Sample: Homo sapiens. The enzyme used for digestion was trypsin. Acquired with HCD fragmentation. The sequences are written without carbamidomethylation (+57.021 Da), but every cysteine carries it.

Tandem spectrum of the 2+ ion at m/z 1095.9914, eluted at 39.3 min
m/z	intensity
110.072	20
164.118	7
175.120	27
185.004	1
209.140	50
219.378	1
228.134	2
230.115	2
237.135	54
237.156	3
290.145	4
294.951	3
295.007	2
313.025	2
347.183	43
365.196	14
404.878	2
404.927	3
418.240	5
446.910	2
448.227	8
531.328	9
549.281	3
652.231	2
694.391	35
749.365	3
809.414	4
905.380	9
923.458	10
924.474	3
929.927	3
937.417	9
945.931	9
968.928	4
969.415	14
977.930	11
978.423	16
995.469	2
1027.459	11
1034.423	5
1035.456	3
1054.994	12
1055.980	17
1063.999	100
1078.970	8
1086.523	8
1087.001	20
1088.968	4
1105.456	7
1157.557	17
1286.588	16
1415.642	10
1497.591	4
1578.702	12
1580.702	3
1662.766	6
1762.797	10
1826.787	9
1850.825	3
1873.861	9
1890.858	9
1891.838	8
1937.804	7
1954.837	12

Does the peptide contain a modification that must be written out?
Yes. The peptide carries the following: oxidation on M5.

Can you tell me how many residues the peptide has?
17 amino acid residues.

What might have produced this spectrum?
HVQTM(ox)YEEAYNDYLKDR
Match confidence: near certain

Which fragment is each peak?
imm. H 110.07
y1 175.12
a2 209.14
internal VQ 228.13
internal QT 230.12
b2 237.14
y2 290.15
b3-H2O 347.18
b3 365.20
y3 418.24
b4-H2O 448.23
y4 531.33
b5-CH4SO 549.28
y5 694.39
y6 809.41
b7 905.38
y7 923.46
y15-CH4SO++ 945.93
y15-H2O++ 968.93
y15-NH3++ 969.42
y15++ 977.93
y15++ isotope 978.42
y16-CH4SO++ 995.47
y16++ 1027.46
b8 1034.42
y8 1086.52
b9 1105.46
y9 1157.56
y10 1286.59
y11 1415.64
b12 1497.59
y12 1578.70
y14-CH4SO 1762.80
y14 1826.79
y15-CH4SO 1890.86
y15-NH3 1937.80
y15 1954.84

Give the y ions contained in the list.
y1, y2, y3, y4, y5, y6, y7, y8, y9, y10, y11, y12, y14, y15 and y16.

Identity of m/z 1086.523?
Ion y8 is the peak at m/z 1086.523: the last 8 residues (YNDYLKDR), charge 1+.